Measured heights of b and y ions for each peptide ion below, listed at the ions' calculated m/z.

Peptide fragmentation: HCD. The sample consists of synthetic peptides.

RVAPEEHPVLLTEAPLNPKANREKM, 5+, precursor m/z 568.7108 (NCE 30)
-----
(150.058,4.00) "y(1)"
(278.153,2.00) "y(2)"
(327.214,2.00) "b(3)"
(410.209,15.00) "b(7)^2"
(433.240,37.01) "y(11)^3"
(438.740,2.00) "y(7)^2"
(448.254,2.00) "b(12)^3"
(456.919,5.00) "y(12)^3"
(458.735,7.00) "b(8)^2"
(487.266,12.00) "y(8)^2"
(508.270,50.98) "b(9)^2"
(544.287,18.99) "y(9)^2"
(553.309,4.00) "b(5)"
(564.812,100.00) "b(10)^2"
(600.830,12.00) "y(10)^2"
(621.354,38.99) "b(11)^2"
(649.356,99.02) "y(11)^2"
(671.878,9.00) "b(12)^2"
(677.340,2.00) "y(5)"
(682.352,5.00) "b(6)"
(684.874,33.01) "y(12)^2"
(736.399,16.00) "b(13)^2"
(748.377,5.00) "y(6)"
(749.396,20.00) "y(13)^2"
(771.917,4.00) "b(14)^2"
(799.920,11.00) "y(14)^2"
(819.411,10.00) "b(7)"
(973.525,10.00) "y(8)"
(1087.568,2.00) "y(9)"
-----

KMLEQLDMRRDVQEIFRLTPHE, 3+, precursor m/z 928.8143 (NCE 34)
-----
(148.060,28.57) "y(1)"
(260.143,14.29) "b(2)"
(285.119,50.00) "y(2)"
(373.227,14.29) "b(3)"
(382.172,92.89) "y(3)"
(630.328,7.14) "b(5)"
(651.344,7.14) "b(10)^2"
(708.858,100.00) "b(11)^2"
(758.392,7.14) "b(12)^2"
(820.431,7.14) "y(13)^2"
(822.421,14.29) "b(13)^2"
(858.439,42.86) "b(7)"
(886.943,14.29) "b(14)^2"
(899.473,14.29) "y(7)"
(943.485,14.29) "b(15)^2"
(964.002,57.14) "y(15)^2"
(1012.557,21.43) "y(8)"
(1021.515,7.14) "y(16)^2"
(1078.057,7.14) "y(17)^2"
(1141.600,7.14) "y(9)"
(1269.659,14.29) "y(10)"
(1368.727,21.43) "y(11)"
-----

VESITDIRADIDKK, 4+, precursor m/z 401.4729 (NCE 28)
-----
(138.108,1.00) "y(2)^2"
(147.113,17.00) "y(1)"
(229.118,18.99) "b(2)"
(252.163,5.00) "y(4)^2"
(275.208,30.00) "y(2)"
(316.150,5.00) "b(3)"
(320.194,15.00) "y(8)^3"
(390.235,6.00) "y(3)"
(392.219,2.00) "y(10)^3"
(423.246,4.00) "y(7)^2"
(429.914,1.00) "y(11)^3"
(479.788,40.99) "y(8)^2"
(486.260,2.00) "b(13)^3"
(503.319,5.00) "y(4)"
(537.301,27.00) "y(9)^2"
(587.825,100.00) "y(10)^2"
(644.367,10.00) "y(11)^2"
(687.883,6.00) "y(12)^2"
(689.383,1.00) "y(6)"
-----

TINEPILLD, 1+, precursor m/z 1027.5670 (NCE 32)
-----
(215.139,31.01) "b(2)"
(247.129,6.00) "y(2)"
(329.182,50.98) "b(3)"
(360.213,18.99) "y(3)"
(458.225,62.01) "b(4)"
(473.297,3.00) "y(4)"
(555.277,20.00) "b(5)"
(570.350,100.00) "y(5)"
(668.361,37.01) "b(6)"
(699.392,3.00) "y(6)"
(781.445,30.00) "b(7)"
(894.529,14.00) "b(8)"
-----

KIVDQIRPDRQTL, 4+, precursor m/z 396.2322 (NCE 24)
-----
(132.102,25.00) "y(1)"
(233.150,3.12) "y(2)"
(242.186,15.62) "b(2)"
(316.672,3.12) "y(5)^2"
(341.255,15.62) "b(3)"
(407.907,3.12) "b(10)^3"
(443.249,28.12) "y(7)^2"
(450.593,15.62) "b(11)^3"
(456.282,18.75) "b(4)"
(484.276,100.00) "b(12)^3"
(485.276,9.38) "y(12)^3"
(499.791,68.75) "y(8)^2"
(563.820,15.62) "y(9)^2"
(584.340,9.38) "b(5)"
(621.333,9.38) "y(10)^2"
(675.386,21.88) "b(11)^2"
-----

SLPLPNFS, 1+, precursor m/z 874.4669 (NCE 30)
-----
(201.123,4.00) "b(2)"
(253.118,2.00) "y(2)"
(298.176,20.00) "b(3)"
(367.161,4.00) "y(3)"
(411.260,1.00) "b(4)"
(464.214,100.00) "y(4)"
(577.298,3.00) "y(5)"
(674.351,23.00) "y(6)"
(769.424,1.00) "b(7)"
-----